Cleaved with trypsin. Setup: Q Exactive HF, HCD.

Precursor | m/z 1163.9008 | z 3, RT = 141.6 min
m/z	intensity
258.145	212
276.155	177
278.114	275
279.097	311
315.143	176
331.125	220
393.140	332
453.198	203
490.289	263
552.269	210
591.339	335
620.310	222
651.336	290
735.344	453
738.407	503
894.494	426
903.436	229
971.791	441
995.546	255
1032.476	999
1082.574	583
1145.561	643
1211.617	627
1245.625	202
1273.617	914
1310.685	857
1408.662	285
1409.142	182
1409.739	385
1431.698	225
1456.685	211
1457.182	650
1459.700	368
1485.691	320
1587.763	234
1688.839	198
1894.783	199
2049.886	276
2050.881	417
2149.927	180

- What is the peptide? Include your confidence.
  VYNSRDPAEIQWGASGADYVVESTGVFTTIEK
Match confidence: confident
Lower-ranked matches: nothing close

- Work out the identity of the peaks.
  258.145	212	y2-H2O
276.155	177	y2
278.114	275	int YN
279.097	311	int DY
315.143	176	int QW
331.125	220	int SGAD
393.140	332	?
453.198	203	?
490.289	263	y4
552.269	210	?
591.339	335	y5
620.310	222	b5
651.336	290	?
735.344	453	b6
738.407	503	y6
894.494	426	y8
903.436	229	b8
971.791	441	?
995.546	255	y9
1032.476	999	b9
1082.574	583	y10
1145.561	643	b10
1211.617	627	y11
1245.625	202	a11
1273.617	914	b11
1310.685	857	y12
1408.662	285	?
1409.142	182	?
1409.739	385	?
1431.698	225	a12
1456.685	211	?
1457.182	650	?
1459.700	368	b12
1485.691	320	?
1587.763	234	b14
1688.839	198	?
1894.783	199	?
2049.886	276	?
2050.881	417	?
2149.927	180	?

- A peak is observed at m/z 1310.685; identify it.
  Ion: y12. m/z: 1310.685. Corresponds to the last 12 residues (VESTGVFTTIEK), charge 1+.

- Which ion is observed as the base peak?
  m/z 1032.476, ion b9, the first 9 residues (VYNSRDPAE), charge 1+.